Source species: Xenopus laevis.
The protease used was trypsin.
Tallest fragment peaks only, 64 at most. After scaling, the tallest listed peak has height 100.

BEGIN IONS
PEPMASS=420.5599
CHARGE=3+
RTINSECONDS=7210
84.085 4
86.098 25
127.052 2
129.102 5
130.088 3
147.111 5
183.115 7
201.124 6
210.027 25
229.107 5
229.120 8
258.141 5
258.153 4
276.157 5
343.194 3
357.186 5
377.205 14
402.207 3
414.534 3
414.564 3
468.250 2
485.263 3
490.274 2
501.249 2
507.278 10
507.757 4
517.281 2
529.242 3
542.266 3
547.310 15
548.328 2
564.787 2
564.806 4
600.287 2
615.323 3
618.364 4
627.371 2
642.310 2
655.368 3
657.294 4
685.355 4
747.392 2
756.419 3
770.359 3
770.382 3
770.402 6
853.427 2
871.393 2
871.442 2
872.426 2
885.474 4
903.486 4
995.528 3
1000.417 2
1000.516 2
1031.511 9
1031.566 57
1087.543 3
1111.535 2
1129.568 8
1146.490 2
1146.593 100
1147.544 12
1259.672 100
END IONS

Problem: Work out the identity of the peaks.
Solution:
y1 +K 147.111
y2 +E 276.157
y3 +T 377.205
y4 +I 490.274
y5 +G 547.310
y6 +A 618.364
y7 +E 747.392
y8 +R 903.486
y9 +Q 1031.566
y10 +D 1146.593
b2 +LD 229.120
b3 +Q 357.186
b5 +RE 642.310
b7 +AG 770.382
y1-H2O 129.102
y1-NH3 130.088
y2-H2O 258.141
y8-H2O 885.474
y9-H2O^2+ 507.278
y9-NH3^2+ 507.757
y10-NH3 1129.568
y10-H2O^2+ 564.787
a2 201.124
prec-H2O^3+ 414.564
prec 1259.672
AGIT internal 343.194
DQRE internal 529.242
immonium L/I 86.098

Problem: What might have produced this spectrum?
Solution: LDQREAGITEK (99%)

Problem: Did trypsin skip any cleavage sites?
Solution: The peptide has 1, after R4.

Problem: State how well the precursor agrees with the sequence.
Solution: +4.9 ppm, based on a calculated m/z of 420.5579.

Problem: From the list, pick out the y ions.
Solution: y1, y2, y3, y4, y5, y6, y7, y8, y9 and y10.

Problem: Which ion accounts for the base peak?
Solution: That peak, m/z 1146.593, is y10: the last 10 residues (DQREAGITEK), charge 1+.